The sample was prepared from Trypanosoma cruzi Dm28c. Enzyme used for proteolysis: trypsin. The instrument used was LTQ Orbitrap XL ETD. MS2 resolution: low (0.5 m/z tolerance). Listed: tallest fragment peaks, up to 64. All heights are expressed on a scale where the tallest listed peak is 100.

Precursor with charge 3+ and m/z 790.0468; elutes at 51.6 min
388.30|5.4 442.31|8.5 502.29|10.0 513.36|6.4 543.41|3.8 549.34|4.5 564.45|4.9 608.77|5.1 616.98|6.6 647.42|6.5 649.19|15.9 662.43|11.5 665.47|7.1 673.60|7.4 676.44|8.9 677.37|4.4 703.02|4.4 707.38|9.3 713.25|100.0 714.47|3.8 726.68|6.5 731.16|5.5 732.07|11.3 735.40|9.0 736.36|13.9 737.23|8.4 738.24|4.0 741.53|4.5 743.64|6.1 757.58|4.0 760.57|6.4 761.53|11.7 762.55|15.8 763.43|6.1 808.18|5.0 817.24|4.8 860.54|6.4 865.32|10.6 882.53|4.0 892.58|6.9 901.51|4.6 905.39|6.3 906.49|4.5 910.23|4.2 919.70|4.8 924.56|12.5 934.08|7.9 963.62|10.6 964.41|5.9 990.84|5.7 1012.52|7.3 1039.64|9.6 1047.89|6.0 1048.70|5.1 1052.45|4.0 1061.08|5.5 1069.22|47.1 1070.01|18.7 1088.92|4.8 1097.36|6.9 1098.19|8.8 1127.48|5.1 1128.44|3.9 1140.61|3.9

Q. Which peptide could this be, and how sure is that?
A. GAHGIIIVYDTTDM(ox)ESFNNVR
Conf.: very high

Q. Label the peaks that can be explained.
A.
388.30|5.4[y3] 442.31|8.5[?] 502.29|10.0[y4] 513.36|6.4[?] 543.41|3.8[?] 549.34|4.5[b6] 564.45|4.9[?] 608.77|5.1[?] 616.98|6.6[?] 647.42|6.5[?] 649.19|15.9[?] 662.43|11.5[b7] 665.47|7.1[y11^2] 673.60|7.4[?] 676.44|8.9[?] 677.37|4.4[?] 703.02|4.4[?] 707.38|9.3[?] 713.25|100.0[?] 714.47|3.8[?] 726.68|6.5[?] 731.16|5.5[?] 732.07|11.3[?] 735.40|9.0[?] 736.36|13.9[y6] 737.23|8.4[y6+i] 738.24|4.0[?] 741.53|4.5[?] 743.64|6.1[?] 757.58|4.0[?] 760.57|6.4[?] 761.53|11.7[b8] 762.55|15.8[?] 763.43|6.1[?] 808.18|5.0[?] 817.24|4.8[?] 860.54|6.4[b16^2] 865.32|10.6[y7] 882.53|4.0[?] 892.58|6.9[?] 901.51|4.6[?] 905.39|6.3[?] 906.49|4.5[?] 910.23|4.2[?] 919.70|4.8[?] 924.56|12.5[b9] 934.08|7.9[b17^2] 963.62|10.6[?] 964.41|5.9[?] 990.84|5.7[?] 1012.52|7.3[y8] 1039.64|9.6[?] 1047.89|6.0[?] 1048.70|5.1[?] 1052.45|4.0[?] 1061.08|5.5[?] 1069.22|47.1[?] 1070.01|18.7[?] 1088.92|4.8[?] 1097.36|6.9[?] 1098.19|8.8[?] 1127.48|5.1[y9] 1128.44|3.9[y9+i] 1140.61|3.9[b11]

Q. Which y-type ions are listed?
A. y3, y4, y6, y7, y8, y9 and y11.